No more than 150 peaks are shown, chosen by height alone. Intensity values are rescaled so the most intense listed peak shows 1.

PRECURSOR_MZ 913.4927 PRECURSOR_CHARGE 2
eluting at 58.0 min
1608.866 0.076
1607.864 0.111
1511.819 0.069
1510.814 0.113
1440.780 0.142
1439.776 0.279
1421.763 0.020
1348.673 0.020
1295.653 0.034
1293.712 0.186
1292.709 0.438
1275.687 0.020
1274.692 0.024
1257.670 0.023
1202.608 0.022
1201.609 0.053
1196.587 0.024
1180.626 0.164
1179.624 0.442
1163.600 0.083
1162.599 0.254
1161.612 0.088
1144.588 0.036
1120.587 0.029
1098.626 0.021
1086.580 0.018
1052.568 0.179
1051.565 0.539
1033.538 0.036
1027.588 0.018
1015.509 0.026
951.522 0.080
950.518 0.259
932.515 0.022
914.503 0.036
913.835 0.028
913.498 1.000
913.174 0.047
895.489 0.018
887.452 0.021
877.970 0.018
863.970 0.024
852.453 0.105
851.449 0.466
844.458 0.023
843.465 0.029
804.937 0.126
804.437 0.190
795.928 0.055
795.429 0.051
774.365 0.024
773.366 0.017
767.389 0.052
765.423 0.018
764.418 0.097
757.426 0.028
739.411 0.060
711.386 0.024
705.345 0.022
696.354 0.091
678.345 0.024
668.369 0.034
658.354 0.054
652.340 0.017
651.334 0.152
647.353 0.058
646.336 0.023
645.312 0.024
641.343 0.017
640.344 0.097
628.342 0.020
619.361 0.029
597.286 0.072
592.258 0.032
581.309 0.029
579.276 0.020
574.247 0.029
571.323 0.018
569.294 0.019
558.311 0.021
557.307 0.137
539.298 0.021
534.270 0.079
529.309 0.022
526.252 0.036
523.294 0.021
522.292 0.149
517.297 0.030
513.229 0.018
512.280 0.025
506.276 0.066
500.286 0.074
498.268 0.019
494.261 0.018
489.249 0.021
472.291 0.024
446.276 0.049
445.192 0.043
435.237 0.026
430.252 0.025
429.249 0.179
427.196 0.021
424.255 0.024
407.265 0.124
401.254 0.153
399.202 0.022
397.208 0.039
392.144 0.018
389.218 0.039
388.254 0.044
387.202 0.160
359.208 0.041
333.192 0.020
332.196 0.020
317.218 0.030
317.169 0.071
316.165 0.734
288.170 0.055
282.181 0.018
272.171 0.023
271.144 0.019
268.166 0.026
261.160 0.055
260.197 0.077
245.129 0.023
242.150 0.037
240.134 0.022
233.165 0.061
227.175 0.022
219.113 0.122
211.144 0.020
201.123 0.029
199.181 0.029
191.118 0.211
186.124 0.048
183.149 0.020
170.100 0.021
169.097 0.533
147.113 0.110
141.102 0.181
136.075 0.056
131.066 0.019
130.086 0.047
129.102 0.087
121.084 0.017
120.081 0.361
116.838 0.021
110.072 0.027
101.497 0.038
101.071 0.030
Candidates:
1. AFPAFLQTVSLEDFLK (prob. 0.99)
Modified residues: none
Precursor error: +2.6 ppm
Matched intensity: 72%
Cleavages seen: 15 of 15
Protein match: NADH dehydrogenase (ubiquinone) complex I, assembly factor 6 (NDUFAF6, Q330K2)
Residues: 284-299
Taxon: Homo sapiens
Precursor neutral mass: 1824.971 Da
Peak labels:
147.113,y1
260.197,y2
407.265,y3
522.292,y4
651.334,y5
764.418,y6
851.449,y7
950.518,y8
1051.565,y9
1179.624,y10
1292.709,y11
1439.776,y12
1510.814,y13
1607.864,y14
804.437,y14^2
877.970,y15^2
219.113,b2
316.165,b3
387.202,b4
534.270,b5
647.353,b6
129.102,y1-H2O
130.086,y1-NH3
932.515,y8-H2O
1161.612,y10-H2O
1162.599,y10-NH3
581.309,y10-H2O^2
1274.692,y11-H2O
1421.763,y12-H2O
711.386,y12-H2O^2
795.429,y14-H2O^2
795.928,y14-NH3^2
191.118,a2
288.170,a3
359.208,a4
506.276,a5
619.361,a6
141.102,int PA-CO
169.097,int PA
201.123,int TV
233.165,int FL-CO
242.150,int LQ
245.129,int FP
261.160,int FL
332.196,int AFL
389.218,int FLQ
392.144,int EDF
429.249,int PAFL
445.192,int SLED
557.307,int PAFLQ
658.354,int PAFLQT
101.071,imm. Q
120.081,imm. F
121.084,imm. F 13C
170.100,int PA 13C
317.169,b3 13C
430.252,int PAFL 13C
523.294,y4 13C
558.311,int PAFLQ 13C
652.340,y5 13C
765.423,y6 13C
804.937,y14^2 13C
852.453,y7 13C
951.522,y8 13C
1052.568,y9 13C
1163.600,y10-NH3 13C
1180.626,y10 13C
1275.687,y11-H2O 13C
1293.712,y11 13C
1440.780,y12 13C
1511.819,y13 13C
1608.866,y14 13C

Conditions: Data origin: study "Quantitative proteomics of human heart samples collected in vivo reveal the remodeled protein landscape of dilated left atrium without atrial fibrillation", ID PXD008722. Species of origin: Homo sapiens. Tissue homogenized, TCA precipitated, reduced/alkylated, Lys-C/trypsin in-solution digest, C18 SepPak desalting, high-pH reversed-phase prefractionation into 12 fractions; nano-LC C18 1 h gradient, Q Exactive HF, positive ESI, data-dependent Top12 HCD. Sample conditions: material: right atrium biopsy; clinical group: mitral valve regurgitation; fraction: 6. Digested with trypsin. Fragmentation was done with HCD.